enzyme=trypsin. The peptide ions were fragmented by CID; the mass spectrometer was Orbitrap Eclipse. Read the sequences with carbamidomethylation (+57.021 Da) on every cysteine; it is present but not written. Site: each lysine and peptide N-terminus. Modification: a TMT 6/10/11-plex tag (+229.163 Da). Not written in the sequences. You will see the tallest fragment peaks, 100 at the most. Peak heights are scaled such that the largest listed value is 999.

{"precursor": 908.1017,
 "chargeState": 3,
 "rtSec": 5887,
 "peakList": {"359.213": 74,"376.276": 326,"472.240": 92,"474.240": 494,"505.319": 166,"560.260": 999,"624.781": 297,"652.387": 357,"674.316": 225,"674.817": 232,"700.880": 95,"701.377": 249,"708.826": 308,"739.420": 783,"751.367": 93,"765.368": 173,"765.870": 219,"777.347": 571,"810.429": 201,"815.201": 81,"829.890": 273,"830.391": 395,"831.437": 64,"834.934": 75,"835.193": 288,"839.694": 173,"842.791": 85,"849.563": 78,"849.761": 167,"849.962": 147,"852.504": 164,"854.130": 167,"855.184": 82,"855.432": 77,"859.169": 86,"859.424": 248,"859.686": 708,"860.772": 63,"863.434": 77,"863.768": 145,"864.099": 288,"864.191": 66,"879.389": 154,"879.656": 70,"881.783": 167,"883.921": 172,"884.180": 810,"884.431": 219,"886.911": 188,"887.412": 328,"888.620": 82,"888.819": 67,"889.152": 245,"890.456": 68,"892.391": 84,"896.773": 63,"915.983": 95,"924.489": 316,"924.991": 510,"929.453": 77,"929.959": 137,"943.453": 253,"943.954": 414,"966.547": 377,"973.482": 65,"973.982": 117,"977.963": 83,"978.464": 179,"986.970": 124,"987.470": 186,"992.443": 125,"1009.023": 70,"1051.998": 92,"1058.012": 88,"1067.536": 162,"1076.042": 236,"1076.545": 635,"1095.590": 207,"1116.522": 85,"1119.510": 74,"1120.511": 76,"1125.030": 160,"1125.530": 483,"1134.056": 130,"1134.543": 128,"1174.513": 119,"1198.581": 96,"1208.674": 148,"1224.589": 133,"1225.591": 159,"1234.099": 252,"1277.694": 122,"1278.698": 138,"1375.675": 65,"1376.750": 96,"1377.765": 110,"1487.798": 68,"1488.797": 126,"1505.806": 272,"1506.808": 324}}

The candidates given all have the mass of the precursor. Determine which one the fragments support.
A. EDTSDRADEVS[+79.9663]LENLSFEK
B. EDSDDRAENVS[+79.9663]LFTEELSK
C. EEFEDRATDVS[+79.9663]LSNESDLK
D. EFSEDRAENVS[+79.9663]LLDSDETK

The answer is A. Looking at matched b and y ions, we get 19 for A, 4 for B, 3 for C and 5 for D.

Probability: 0.99
Labelled peaks:
359.213 b1+
376.276 y1+
474.240 b2+
505.319 y2+
560.260 b8++
624.781 b9++
652.387 y3+
674.316 b10++
674.817 b10++ M+1
708.826 b11-H3PO4++
739.420 y4+
765.368 b12-H3PO4++
765.870 b12-H3PO4++ M+1
777.347 b5+
829.890 b13-H3PO4++
830.391 b13-H3PO4++ M+1
852.504 y5+
886.911 b14-H3PO4++
887.412 b14-H3PO4++ M+1
924.489 y14-H3PO4++
924.991 y14-H3PO4++ M+1
943.453 b15-H3PO4++
943.954 b15-H3PO4++ M+1
966.547 y6+
973.482 y14++
973.982 y14++ M+1
986.970 b16-H3PO4++
987.470 b16-H3PO4++ M+1
992.443 b15++
1076.042 y17-H3PO4++
1095.590 y7+
1116.522 y17-NH3++
1119.510 b8+
1120.511 b8+ M+1
1125.030 y17++
1208.674 y8+
1277.694 y9-H3PO4+
1278.698 y9-H3PO4+ M+1
1375.675 y9+
1505.806 y11-H3PO4+
1506.808 y11-H3PO4+ M+1